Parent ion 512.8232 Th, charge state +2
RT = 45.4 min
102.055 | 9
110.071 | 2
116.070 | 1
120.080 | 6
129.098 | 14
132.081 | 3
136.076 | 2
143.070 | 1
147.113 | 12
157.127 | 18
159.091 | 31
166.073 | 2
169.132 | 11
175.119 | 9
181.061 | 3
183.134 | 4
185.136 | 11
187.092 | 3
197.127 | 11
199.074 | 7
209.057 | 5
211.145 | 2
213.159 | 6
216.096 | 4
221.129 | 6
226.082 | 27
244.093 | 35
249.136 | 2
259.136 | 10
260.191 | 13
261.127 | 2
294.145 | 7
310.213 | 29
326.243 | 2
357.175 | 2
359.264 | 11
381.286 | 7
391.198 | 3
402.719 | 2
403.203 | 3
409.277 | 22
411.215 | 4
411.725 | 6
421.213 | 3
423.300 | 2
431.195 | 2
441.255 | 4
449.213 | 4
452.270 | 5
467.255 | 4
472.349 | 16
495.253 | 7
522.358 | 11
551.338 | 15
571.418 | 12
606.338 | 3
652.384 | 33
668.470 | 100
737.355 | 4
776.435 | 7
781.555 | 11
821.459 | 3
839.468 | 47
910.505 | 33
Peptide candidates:
1. ENLPVLVLK, 99%
Modifications: none
Calculated monoisotopic mass: 1023.6328 Da
Precursor error: -1.0 ppm
Bonds covered: 6 of 8
Ions assigned: 102.055: a1 | 147.113: y1 | 216.096: a2 | 226.082: b2-H2O | 244.093: b2 | 310.213: internal LPV | 326.243: internal LVL | 357.175: b3 | 359.264: y3 | 472.349: y4 | 571.418: y5 | 668.470: y6 | 781.555: y7

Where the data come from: Enzymatic digestion was performed using trypsin.